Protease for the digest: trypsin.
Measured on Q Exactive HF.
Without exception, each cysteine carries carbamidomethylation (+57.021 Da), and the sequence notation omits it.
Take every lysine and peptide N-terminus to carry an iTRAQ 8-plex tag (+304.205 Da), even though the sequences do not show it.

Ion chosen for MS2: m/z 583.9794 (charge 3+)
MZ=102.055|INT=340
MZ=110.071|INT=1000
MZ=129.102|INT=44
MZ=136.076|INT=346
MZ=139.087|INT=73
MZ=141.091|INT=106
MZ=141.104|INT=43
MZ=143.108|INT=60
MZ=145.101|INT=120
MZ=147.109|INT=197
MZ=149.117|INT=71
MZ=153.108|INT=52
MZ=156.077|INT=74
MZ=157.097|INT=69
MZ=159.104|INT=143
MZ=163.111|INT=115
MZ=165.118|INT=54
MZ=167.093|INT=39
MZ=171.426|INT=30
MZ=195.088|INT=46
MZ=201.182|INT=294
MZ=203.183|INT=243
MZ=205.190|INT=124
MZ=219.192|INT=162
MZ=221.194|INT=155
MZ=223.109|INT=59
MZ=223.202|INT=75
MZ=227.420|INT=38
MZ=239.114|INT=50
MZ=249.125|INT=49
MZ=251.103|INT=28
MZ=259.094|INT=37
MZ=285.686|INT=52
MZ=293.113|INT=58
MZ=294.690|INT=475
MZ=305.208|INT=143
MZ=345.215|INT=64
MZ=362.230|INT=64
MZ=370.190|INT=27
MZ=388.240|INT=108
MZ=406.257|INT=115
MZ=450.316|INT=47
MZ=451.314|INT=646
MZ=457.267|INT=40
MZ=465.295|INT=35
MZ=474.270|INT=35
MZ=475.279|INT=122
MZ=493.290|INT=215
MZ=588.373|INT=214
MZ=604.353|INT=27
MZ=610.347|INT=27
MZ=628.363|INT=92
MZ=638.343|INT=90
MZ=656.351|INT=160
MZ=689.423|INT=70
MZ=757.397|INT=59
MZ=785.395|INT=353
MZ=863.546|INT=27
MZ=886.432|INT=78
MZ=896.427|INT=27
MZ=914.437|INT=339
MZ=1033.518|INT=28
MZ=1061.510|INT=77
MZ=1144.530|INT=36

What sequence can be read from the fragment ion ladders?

The uncharged mass of the precursor at m/z 583.9794 (3+) is 1748.916 Da.

Series: y; read from: C-terminus; start: water plus a proton (19.018):
y1 451.314: +432.296 = K(+304.21)
y2 588.373: +137.059 = H
y3 689.423: +101.050 = T
From the last y ion up to MH+: 1060.50 = an unread stretch

The b ions, taken from the N-terminus, build up from a proton (1.007):
b1 406.257: +405.250 = T with the terminal +304.21
b2 493.290: +87.033 = S
b3 656.351: +163.061 = Y
b4 785.395: +129.044 = E
b5 914.437: +129.042 = E
b6 1061.510: +147.073 = F
Last b ion to whole peptide (MH+, less water): 670.40 = an unread stretch

matched_peptide = TSYEEFTHK; calculated_mass = 1748.919 Da.

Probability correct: 99%
Peak identities:
- immonium H, 110.071
- y(1), 451.314
- y(2)^2, 294.690
- b(4), 785.395
- immonium Y, 136.076
- immonium E, 102.055
- b(5), 914.437
- b(2), 493.290
- y(2), 588.373
- b(3), 656.351
- b(2)-18, 475.279
- b(1), 406.257
- a(3), 628.363
- b(3)-18, 638.343
- b(6), 1061.510
- y(3), 689.423
- y(3)^2, 345.215
- a(4), 757.397
- int YE, 293.113
- int TH, 239.114
- b(7)-18, 1144.530
- a(2), 465.295
- int SY, 251.103
- b(5)-18, 896.427